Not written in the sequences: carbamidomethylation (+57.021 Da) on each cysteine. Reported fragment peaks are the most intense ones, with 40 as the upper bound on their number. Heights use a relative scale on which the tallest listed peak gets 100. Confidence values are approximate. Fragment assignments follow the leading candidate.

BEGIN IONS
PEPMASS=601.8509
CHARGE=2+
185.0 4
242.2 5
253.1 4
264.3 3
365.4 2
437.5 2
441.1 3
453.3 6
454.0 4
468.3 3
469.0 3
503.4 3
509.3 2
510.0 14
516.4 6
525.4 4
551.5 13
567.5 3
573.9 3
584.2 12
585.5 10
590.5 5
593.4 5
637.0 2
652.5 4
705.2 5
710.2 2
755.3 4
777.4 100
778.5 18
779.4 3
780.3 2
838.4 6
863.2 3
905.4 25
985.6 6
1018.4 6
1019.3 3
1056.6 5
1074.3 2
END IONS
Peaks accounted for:
mz,ion
185.0,b2
365.4,y3
453.3,y7++
510.0,y8++
551.5,y4
652.5,b6
777.4,y6
778.5,y6 isotope
838.4,b7
905.4,y7
985.6,b8
1018.4,y8
1019.3,y8 isotope
1056.6,b9
Ranked matches:
  ALLKPEWFAK (confidence 99%)
Molecular formula: C60H91N13O13 | Bond coverage: 7 of 9 | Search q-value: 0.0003 | Organism: Oryza sativa | Observed mass: 1201.687 Da

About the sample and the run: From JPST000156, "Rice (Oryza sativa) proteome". Material from Oryza sativa was analysed. Tryptic digests of cultured rice cell proteins, optionally fractionated by SCX or IEF; nanoLC-MS/MS on an LTQ Orbitrap hybrid ion trap-orbitrap. Recorded for this sample: material: undifferentiated cultured cells; extract: tryptic digest. Enzyme used for proteolysis: trypsin. For these measurements the instrument was LTQ Orbitrap. MS2 resolution: low (0.5 m/z tolerance).